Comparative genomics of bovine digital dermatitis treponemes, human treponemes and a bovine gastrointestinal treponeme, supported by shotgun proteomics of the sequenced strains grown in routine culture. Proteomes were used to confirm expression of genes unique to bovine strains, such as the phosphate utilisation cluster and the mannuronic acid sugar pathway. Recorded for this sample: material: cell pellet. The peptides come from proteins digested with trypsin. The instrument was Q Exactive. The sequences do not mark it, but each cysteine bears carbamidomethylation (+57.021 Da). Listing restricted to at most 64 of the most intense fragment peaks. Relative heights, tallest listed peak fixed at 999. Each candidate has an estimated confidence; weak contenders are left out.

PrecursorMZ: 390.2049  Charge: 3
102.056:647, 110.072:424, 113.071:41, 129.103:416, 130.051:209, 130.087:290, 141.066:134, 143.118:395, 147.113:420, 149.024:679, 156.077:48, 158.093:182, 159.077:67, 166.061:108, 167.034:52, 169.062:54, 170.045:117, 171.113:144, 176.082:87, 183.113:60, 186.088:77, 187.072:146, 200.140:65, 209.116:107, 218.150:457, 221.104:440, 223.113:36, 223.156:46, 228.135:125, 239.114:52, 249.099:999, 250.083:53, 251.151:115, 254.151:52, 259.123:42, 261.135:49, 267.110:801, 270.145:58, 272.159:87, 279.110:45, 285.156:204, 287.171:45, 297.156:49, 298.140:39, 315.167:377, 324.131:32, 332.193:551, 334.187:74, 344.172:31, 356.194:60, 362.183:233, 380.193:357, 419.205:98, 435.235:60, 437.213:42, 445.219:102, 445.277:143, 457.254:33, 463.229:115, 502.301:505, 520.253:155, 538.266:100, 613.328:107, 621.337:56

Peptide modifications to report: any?
No, there is none to report.

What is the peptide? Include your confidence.
EHLTGEGLNAK - 0.99

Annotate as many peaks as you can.
102.06	a1
110.07	immonium H
129.10	y1-H2O
130.09	y1-NH3
141.07	internal-TG-H2O
143.12	internal-GL-CO
147.11	y1
158.09	internal-NA-CO
159.08	internal-TG
169.06	internal-GE-H2O
171.11	internal-GL
186.09	internal-NA
187.07	internal-GE
200.14	y2-H2O
218.15	y2
223.16	internal-HL-CO
228.14	internal-LN
239.11	a2
249.10	b2-H2O
251.15	internal-HL
254.15	internal-LTG-H2O
267.11	b2
272.16	internal-LTG
285.16	internal-GLN
315.17	y3-NH3
332.19	y3
356.19	internal-GLNA
362.18	b3-H2O
380.19	b3
419.21	b8++
445.28	y4
463.23	b4-H2O
502.30	y5
520.25	b5-H2O
538.27	b5
613.33	y6-H2O

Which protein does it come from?
Thioredoxin (HMPREF9195_02120, A0AA87TEA1, Treponema medium), residues 85 to 95.